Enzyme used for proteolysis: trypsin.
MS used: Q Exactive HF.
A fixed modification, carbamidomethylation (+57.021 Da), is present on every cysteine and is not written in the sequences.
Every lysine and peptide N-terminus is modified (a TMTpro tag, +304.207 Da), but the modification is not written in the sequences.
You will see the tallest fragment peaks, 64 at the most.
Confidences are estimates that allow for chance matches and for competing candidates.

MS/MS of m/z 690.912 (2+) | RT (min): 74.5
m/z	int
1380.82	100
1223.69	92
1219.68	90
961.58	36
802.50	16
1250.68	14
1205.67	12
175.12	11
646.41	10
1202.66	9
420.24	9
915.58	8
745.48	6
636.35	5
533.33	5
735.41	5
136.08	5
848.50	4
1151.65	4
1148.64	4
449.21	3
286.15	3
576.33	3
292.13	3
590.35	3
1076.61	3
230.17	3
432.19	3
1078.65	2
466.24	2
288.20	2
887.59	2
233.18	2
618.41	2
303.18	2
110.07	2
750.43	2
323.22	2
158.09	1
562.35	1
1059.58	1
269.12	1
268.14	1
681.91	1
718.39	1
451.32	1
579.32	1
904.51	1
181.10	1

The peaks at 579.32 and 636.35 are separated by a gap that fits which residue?
The interval measures 57.03 and matches glycine (G), residue mass 57.02.

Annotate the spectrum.
* 1380.82 = precursor
* 961.58 = y8
* 802.50 = b5
* 175.12 = y1
* 646.41 = b3
* 420.24 = b1
* 915.58 = b6
* 745.48 = b4
* 636.35 = y5
* 533.33 = b2
* 735.41 = y6
* 136.08 = Imm-Y
* 848.50 = y7
* 449.21 = y3-NH3
* 286.15 = y2-NH3
* 1078.65 = b7
* 466.24 = y3
* 887.59 = a6
* 618.41 = a3
* 303.18 = y2
* 158.09 = y1-NH3
* 681.91 = precursor-H2O 2+
* 718.39 = y6-NH3
* 579.32 = y4

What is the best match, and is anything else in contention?
DLLVGIYQR [near certain, 99%]

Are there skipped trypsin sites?
Count: 0.

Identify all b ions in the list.
b1, b2, b3, b4, b5, b6 and b7.

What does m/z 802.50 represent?
m/z 802.50 is identified as b5, representing the first 5 residues (DLLVG), charge 1+.

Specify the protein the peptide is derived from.
IQ motif and Sec7 domain ArfGEF 2 (Iqsec2, A0A8I6GKX8), residues 927 to 935; it is shared, with other genes numbering 1.